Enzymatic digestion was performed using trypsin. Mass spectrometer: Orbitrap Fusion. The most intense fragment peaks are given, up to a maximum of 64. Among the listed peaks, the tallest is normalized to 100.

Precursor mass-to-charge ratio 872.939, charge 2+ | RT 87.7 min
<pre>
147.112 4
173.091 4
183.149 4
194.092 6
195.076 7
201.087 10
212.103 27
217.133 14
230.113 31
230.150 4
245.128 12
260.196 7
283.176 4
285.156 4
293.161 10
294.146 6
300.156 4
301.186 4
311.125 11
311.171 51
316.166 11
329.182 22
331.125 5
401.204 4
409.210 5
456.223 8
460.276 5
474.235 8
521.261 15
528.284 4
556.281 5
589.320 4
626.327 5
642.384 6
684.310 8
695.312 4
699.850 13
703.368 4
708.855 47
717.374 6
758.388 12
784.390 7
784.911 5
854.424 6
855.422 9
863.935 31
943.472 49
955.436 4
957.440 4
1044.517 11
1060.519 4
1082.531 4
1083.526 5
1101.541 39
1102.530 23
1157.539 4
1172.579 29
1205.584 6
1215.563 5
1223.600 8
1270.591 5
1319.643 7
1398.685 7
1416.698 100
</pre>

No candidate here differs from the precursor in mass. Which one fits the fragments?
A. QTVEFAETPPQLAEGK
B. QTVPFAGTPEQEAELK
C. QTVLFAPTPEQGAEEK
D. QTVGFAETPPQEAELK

B. Ion types: b and y; matched: 6 for A, 15 for B, 6 for C and 10 for D.

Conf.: high, 99%
Peak labels: 147.112: y1, 260.196: y2, 460.276: y4, 589.320: y5, 717.374: y6, 943.472: y8, 1044.517: y9, 1101.541: y10, 1172.579: y11, 1319.643: y12, 1416.698: y13, 708.855: y13 2+, 758.388: y14 2+, 230.113: b2, 329.182: b3, 1083.526: y10-H2O, 1398.685: y13-H2O, 699.850: y13-H2O 2+, 212.103: b2-H2O, 311.171: b3-H2O, 409.210: b4-NH3, 556.281: b5-NH3, 626.327: b6-H2O, 301.186: a3, 863.935: p-H2O 2+, 173.091: int. EA-CO, 201.087: int. EA, 217.133: int. PF-CO, 245.128: int. PF, 316.166: int. PFA, 474.235: int. PFAGT